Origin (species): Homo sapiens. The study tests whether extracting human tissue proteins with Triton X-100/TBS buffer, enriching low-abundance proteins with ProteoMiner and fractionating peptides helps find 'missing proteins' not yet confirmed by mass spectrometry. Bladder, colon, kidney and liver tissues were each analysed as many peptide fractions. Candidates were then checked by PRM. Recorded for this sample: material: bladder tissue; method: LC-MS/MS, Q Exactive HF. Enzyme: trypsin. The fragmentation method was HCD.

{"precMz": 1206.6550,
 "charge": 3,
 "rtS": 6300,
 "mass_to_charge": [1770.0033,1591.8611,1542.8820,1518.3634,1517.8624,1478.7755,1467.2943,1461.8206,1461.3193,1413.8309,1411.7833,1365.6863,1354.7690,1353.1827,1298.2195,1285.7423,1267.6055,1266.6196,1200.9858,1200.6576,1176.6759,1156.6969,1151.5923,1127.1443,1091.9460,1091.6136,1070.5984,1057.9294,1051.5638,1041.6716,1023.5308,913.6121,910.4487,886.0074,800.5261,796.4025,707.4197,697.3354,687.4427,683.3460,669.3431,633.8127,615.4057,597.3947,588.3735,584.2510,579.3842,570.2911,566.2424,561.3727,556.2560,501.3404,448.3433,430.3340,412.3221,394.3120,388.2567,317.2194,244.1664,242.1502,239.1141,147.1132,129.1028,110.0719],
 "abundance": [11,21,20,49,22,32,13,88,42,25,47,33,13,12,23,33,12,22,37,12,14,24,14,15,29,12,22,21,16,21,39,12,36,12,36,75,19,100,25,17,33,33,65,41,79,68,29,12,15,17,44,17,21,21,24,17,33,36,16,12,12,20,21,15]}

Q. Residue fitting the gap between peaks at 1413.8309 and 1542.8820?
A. The gap amounts to 129.0511; the matching residue is glutamate (E) at residue mass 129.0426.

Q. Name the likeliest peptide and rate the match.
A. VMDTHLVNIQDVILQENLEKEDQILVSLAGLK
P(correct): 0.99
Close rivals: none

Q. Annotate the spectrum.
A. y1 (147.1132), y3 (317.2194), y4 (388.2567), y5 (501.3404), y6 (588.3735), y7 (687.4427), y8 (800.5261), y9 (913.6121), y10 (1041.6716), y11 (1156.6969), y12 (1285.7423), y13 (1413.8309), y13++ (707.4197), y14 (1542.8820), y16 (1770.0033), y19++ (1070.5984), y20++ (1127.1443), y21++ (1176.6759), y23++ (1298.2195), y24++ (1354.7690), y25++ (1411.7833), y26++ (1461.3193), y27++ (1517.8624), y29+++ (1091.6136), b5 (584.2510), b6 (697.3354), b7 (796.4025), b8 (910.4487), b9 (1023.5308), b10 (1151.5923), b11 (1266.6196), b11++ (633.8127), b12 (1365.6863), b12++ (683.3460), b13 (1478.7755), b14 (1591.8611), b23++ (1353.1827), y1-H2O (129.1028), b5-H2O (566.2424), a5 (556.2560), a6 (669.3431), prec-H2O+++ (1200.6576), prec-NH3+++ (1200.9858), int TH (239.1141), int IQ (242.1502), H immonium (110.0719), y29+++ iso1 (1091.9460), y26++ iso1 (1461.8206), y27++ iso1 (1518.3634)